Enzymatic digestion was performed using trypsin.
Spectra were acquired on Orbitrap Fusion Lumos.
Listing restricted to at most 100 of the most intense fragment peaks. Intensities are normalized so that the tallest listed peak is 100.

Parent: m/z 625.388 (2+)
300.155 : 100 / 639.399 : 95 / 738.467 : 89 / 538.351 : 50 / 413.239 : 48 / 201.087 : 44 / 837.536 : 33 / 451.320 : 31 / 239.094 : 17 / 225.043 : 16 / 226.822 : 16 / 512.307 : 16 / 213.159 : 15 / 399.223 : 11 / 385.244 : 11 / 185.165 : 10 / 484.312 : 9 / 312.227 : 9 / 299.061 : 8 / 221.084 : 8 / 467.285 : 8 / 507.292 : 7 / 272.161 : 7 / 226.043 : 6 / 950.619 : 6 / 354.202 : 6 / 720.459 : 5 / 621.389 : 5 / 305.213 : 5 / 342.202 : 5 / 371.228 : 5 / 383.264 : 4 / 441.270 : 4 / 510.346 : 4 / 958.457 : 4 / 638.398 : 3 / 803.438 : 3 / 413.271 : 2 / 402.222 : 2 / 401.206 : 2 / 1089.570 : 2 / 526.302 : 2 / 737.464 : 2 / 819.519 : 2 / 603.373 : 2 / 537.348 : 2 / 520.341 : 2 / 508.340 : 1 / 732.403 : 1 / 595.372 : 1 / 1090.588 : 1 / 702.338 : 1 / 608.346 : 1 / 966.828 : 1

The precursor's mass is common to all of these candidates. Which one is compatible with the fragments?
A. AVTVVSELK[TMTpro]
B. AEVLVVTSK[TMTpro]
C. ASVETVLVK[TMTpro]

AEVLVVTSK[TMTpro], option B. Matched b and y ion counts: 3 for A, 10 for B and 1 for C.

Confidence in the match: 0.99
Peak labels: y1 +K[TMTpro] 451.320, y2 +S 538.351, y3 +T 639.399, y4 +V 738.467, y5 +V 837.536, y6 +L 950.619, b2 +AE 201.087, b3 +V 300.155, b4 +L 413.239, b5 +V 512.307, y2-H2O 520.341, y3-H2O 621.389, y4-H2O 720.459, y5-H2O 819.519, a3 272.161, a4 385.244, a5 484.312, int(VL-CO) 185.165, int(VL) 213.159, int(VLV) 312.227, int(EVL) 342.202, int(EVLV) 441.270, cleaved tag 305.213